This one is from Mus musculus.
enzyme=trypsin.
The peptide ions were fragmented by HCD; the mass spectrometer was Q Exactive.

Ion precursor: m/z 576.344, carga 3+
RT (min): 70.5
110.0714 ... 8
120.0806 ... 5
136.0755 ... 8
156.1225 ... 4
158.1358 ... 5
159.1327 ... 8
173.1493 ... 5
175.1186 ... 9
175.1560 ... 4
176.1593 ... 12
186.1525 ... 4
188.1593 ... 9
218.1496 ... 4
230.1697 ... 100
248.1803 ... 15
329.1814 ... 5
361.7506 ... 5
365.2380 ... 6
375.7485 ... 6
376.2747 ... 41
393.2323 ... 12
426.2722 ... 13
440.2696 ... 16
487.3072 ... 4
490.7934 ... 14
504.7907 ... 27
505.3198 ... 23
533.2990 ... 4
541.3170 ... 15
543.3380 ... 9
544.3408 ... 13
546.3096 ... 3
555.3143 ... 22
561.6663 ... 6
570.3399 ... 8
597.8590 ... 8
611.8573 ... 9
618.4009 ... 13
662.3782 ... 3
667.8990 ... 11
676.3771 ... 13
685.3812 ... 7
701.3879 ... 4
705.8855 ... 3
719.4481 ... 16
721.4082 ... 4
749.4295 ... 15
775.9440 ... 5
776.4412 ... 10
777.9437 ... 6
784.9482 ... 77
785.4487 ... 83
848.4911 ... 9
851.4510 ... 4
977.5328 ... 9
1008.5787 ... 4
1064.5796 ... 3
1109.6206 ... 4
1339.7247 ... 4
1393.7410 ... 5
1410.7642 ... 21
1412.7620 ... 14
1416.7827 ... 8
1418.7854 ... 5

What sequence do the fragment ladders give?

A neutral mass of 1726.010 Da follows from the precursor at m/z 576.344 with charge 3+.

y series, C-terminal end first, starting from the mass of water plus a proton (19.018):
y1 376.2747: +357.2569 = K(+229.16)
y2 505.3198: +129.0451 = E
y3 618.4009: +113.0811 = L/I
y4 719.4481: +101.0472 = T
y5 848.4911: +129.0430 = E
y6 977.5328: +129.0417 = E
The last y ion falls 749.48 short of MH+, which corresponds to perhaps K(+229.16) + Y, after taking off the terminal +229.16 (order unknown)

b-ion ladder, read starting at the N-terminus, from a single proton (1.007):
b1 393.2323: +392.2250 = Y with the terminal +229.16
b 1008.5787: +615.3464 = a gap, left open
b 1109.6206: +101.0419 = T
Delta (MH+ - H2O - last b): 599.39 = a gap, left open

Given the precursor mass, the b ion at 393.2323 and the y ion at 977.5328 break bonds that are 357.26 apart: K(+229.16)

Peptide match [+229.1629]-YK[+229.1629]EETIEK[+229.1629]; calc. mass 1726.012 Da. Note that the steps do not separate L from I.

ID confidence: 0.99
Annotation: 230.1697 -> whole tag; 376.2747 -> y1; 504.7907 -> b4++; 505.3198 -> y2; 555.3143 -> b5++; 440.2696 -> b3++; 719.4481 -> y4; 676.3771 -> b7++; 618.4009 -> y3; 393.2323 -> b1; 667.8990 -> y7++; 977.5328 -> y6; 848.4911 -> y5; 611.8573 -> b6++; 570.3399 -> prec-H2O+++; 136.0755 -> imm(Y); 375.7485 -> b2++; 365.2380 -> a1; 1008.5787 -> b4; 487.3072 -> y2-H2O; 1109.6206 -> b5; 546.3096 -> b5-H2O++